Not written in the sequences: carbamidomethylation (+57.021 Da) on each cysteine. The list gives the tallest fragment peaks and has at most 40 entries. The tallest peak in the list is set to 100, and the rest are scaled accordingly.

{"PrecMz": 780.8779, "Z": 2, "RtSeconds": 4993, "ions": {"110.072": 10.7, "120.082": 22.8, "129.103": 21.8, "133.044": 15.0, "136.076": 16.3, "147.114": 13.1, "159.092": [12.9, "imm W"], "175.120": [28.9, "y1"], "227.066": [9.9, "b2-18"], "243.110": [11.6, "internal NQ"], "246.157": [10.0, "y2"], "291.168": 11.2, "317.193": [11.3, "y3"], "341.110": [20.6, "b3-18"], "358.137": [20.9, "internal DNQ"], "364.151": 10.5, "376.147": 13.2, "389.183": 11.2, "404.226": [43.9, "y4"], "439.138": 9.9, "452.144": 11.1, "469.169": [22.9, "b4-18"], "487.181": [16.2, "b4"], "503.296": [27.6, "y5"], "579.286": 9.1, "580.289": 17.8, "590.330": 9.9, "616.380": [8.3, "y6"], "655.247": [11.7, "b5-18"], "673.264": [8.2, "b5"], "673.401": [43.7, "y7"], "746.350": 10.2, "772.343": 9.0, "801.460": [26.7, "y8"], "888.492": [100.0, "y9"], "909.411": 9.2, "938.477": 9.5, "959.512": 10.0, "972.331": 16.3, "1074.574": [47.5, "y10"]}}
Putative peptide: EDNQWSQGLVSAAR (99%)
Elemental formula: C65H101N21O24; Monoisotopic mass: 1559.7328 Da; Precursor mass error: +5.4 ppm; Explained intensity: 64%; Bond coverage: 10 of 13; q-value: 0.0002; Source protein: Talin (NEMVEDRAFT_v1g159935, A7RL15); Protein positions: 2404-2417; Protein's organism: Nematostella vectensis; Neutral mass: 1559.741 Da

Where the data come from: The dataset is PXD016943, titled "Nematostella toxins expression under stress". Sample source (organism): Nematostella vectensis. Recorded for this sample: material: whole polyps (3 females pooled); strain: North Carolina population; treatment: control (20 °C, normal conditions). Peptides were generated by digestion with trypsin. Instrument used: Q Exactive. Fragmentation used: HCD.